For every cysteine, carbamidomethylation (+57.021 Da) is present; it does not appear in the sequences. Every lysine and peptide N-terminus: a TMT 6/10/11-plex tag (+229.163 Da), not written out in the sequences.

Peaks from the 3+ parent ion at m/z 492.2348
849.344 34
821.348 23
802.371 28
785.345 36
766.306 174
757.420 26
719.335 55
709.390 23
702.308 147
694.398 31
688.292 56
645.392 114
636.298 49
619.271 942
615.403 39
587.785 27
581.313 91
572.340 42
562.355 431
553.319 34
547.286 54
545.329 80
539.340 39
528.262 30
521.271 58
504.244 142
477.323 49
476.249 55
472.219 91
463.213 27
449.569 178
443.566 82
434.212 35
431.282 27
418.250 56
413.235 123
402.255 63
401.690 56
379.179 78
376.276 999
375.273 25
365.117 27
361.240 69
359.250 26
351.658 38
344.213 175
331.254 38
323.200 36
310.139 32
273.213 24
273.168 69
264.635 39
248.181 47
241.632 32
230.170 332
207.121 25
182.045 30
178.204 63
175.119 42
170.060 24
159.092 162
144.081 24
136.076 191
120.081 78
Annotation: 159.092 = immonium W, 230.170 = tag ion, 273.168 = y2-NH3++, 344.213 = b1, 359.250 = y1-NH3, 376.276 = y1, 476.249 = a2, 504.244 = b2, 545.329 = y2-NH3, 562.355 = y2, 619.271 = b3, 645.392 = y3-CH4SO, 702.308 = b4-CH4SO, 709.390 = y3, 766.306 = b4, 849.344 = b5-CH4SO
Ranking:
- NCDM(ox)M(ox)WK	99%
Molecular formula: C56[13C]8H101N13[15N]2O18S3
Monoisotopic mass: 1473.6820 Da
Mass error: +0.4 ppm
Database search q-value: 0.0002
Taxon: Mus musculus
Precursor neutral mass: 1473.683 Da
Stretches of unproven order: none

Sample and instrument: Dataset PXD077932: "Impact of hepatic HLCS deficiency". Derived from Mus musculus. Sample details: run type: fraction series; material: liver; genotype: Hlcs floxed; time: 24 h fasted; tmt mix: eGFP-injected control and iCre-injected Hlcs liver knockout; fraction: 1. Proteolytic enzyme: trypsin. MS instrument: Orbitrap Fusion Lumos | fragmentation: HCD.